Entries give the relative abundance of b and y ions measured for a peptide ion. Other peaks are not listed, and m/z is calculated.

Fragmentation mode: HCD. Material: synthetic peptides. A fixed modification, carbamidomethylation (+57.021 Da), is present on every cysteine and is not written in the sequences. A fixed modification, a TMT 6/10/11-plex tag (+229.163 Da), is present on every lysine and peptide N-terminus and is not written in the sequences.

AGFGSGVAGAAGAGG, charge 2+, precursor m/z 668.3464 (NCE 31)
133.061,34 "y2"
204.098,24 "y3"
261.119,21 "y4"
301.207,7 "b1"
332.156,28 "y5"
358.229,7 "b2"
505.297,24 "b3"
562.319,14 "b4"
649.351,14 "b5"
706.372,72 "b6"
805.441,100 "b7"
876.478,69 "b8"
933.499,76 "b9"
1004.536,65 "b10"
1075.573,41 "b11"
1132.595,17 "b12"

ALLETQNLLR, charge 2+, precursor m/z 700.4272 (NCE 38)
175.119,100 "y1"
288.203,12 "y2"
301.207,94 "b1"
401.287,9 "y3"
414.291,68 "b2"
515.330,7 "y4"
527.375,42 "b3"
643.389,6 "y5"
656.418,62 "b4"
744.436,36 "y6"
757.466,22 "b5"
873.479,20 "y7"
885.524,20 "b6"
986.563,26 "y8"
999.567,28 "b7"
1099.647,24 "y9"
1112.651,10 "b8"

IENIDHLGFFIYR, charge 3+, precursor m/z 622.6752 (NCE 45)
175.119,42 "y1"
338.182,11 "y2"
343.254,39 "b1"
451.266,6 "y3"
472.297,63 "b2"
476.258,20 "b6^2+"
532.801,2 "b7^2+"
561.311,6 "b8^2+"
586.340,100 "b3"
598.335,9 "y4"
699.424,18 "b4"
745.403,7 "y5"
802.425,44 "y6"
814.451,97 "b5"
915.509,19 "y7"
951.510,2 "b6"
1052.568,5 "y8"
1167.595,1 "y9"

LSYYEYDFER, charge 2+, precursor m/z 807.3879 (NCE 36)
175.119,60 "y1"
304.162,3 "y2"
343.254,39 "b1"
430.286,26 "b2"
451.230,100 "y3"
566.257,5 "y4"
593.350,29 "b3"
729.320,22 "y5"
756.413,25 "b4"
858.363,7 "y6"
885.456,46 "b5"
1021.426,16 "y7"
1048.519,11 "b6"
1163.546,68 "b7"
1184.490,11 "y8"
1271.521,47 "y9"
1310.614,3 "b8"
1439.657,17 "b9"

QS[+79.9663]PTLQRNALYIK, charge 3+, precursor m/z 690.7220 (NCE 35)
358.229,26 "b1"
376.276,67 "y1"
489.360,29 "y2"
525.227,9 "b2"
553.848,8 "y7^2+"
560.789,4 "b7^2+"
652.423,67 "y3"
674.419,8 "y9^2+"
709.871,2 "b10^2+"
724.943,3 "y10^2+"
765.507,15 "y4"
773.469,100 "y11^2+"
791.403,2 "b11^2+"
836.544,9 "y5"
950.587,10 "y6"

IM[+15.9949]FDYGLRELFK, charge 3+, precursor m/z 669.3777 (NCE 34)
343.254,6 "b1"
376.276,6 "y1"
490.290,1 "b2"
523.344,7 "y2"
546.342,1 "y7^2+"
621.331,2 "b8^2+"
627.874,100 "y8^2+"
636.428,4 "y3"
752.385,18 "b4"
758.922,2 "y10^2+"
765.471,4 "y4"
832.439,2 "y11^2+"
972.470,1 "b6"

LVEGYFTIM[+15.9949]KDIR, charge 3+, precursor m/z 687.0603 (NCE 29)
175.119,7 "y1"
288.203,100 "y2"
343.254,5 "b1"
442.323,2 "b2"
571.365,3 "b3"
628.387,1 "b4"
744.908,3 "y10^2+"
791.450,2 "b5"
809.429,1 "y11^2+"
858.963,3 "y12^2+"
886.489,42 "b11^2+"

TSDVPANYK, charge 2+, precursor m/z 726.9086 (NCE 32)
331.218,11 "b1"
376.276,18 "y1"
411.240,3 "y5^2+"
418.250,5 "b2"
533.277,100 "b3"
539.339,10 "y2"
632.345,48 "b4"
653.382,9 "y3"
724.419,4 "y4"
729.398,3 "b5"
800.435,4 "b6"
821.472,74 "y5"
914.478,6 "b7"
920.540,40 "y6"
1035.567,4 "y7"
1077.541,4 "b8"
1122.599,10 "y8"

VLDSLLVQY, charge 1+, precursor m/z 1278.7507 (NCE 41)
182.081,1 "y1"
329.239,38 "b1"
442.323,15 "b2"
557.350,100 "b3"
644.382,69 "b4"
757.466,26 "b5"
870.550,8 "b6"

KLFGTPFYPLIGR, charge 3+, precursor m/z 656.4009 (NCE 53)
175.119,100 "y1"
232.140,34 "y2"
278.184,2 "y5^2+"
294.218,78 "b1^2+"
345.224,26 "y3"
350.760,53 "b2^2+"
424.294,41 "b3^2+"
452.805,55 "b4^2+"
458.309,16 "y4"
503.328,61 "b5^2+"
551.855,5 "b6^2+"
555.361,51 "y5"
587.428,36 "b1"
625.389,7 "b7^2+"
700.512,9 "b2"
718.425,12 "y6"
847.581,8 "b3"
865.493,6 "y7"
904.602,6 "b4"
962.546,7 "y8"
1005.650,5 "b5"
1120.615,2 "y10"